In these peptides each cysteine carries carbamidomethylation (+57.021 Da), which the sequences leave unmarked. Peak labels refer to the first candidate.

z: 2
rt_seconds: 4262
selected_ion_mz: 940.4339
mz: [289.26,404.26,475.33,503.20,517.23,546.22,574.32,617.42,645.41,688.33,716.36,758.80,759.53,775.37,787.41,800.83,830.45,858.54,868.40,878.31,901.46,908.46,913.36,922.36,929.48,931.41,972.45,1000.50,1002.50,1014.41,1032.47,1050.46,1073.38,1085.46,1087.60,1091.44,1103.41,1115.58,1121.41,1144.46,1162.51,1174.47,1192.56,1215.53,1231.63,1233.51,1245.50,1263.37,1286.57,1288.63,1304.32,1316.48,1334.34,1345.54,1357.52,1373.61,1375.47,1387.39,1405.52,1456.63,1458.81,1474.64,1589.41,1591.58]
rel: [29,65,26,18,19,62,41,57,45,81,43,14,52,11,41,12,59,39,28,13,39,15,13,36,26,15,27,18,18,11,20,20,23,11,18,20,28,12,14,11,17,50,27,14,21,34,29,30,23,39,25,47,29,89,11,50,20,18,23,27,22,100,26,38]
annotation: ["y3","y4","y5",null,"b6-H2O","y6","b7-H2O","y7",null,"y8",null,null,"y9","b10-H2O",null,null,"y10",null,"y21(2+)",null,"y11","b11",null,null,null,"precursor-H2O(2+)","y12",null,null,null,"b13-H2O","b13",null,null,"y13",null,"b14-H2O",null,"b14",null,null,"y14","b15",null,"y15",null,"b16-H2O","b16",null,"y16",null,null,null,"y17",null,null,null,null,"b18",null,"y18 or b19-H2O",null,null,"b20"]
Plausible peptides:
  GSYGGLGGGSDAAAAAAAADGGR (very strong)
Formula: C75H118N26O31 | Monoisotopic mass: 1878.8456 Da | Precursor error: +4.0 ppm | Intensity explained: 56% | Cleavages seen: 16 of 22 | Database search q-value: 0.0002 | Source protein: Major ampullate spidroin 3B variant 2 (MaSp3B2, A0A8X7BMF5) | Location: 509-531 | Neutral mass: 1878.853 Da | Stretches of unproven order: G1-S2, Y3-L6, G21-R23

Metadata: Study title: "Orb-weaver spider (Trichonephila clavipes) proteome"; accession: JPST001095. The sample is from Trichonephila clavipes. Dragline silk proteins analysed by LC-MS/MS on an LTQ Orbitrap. Sample details: material: dragline silk. The enzyme used for digestion was trypsin. MS/MS acquired on LTQ Orbitrap. Fragment masses are of low resolution, good to about 0.5 m/z.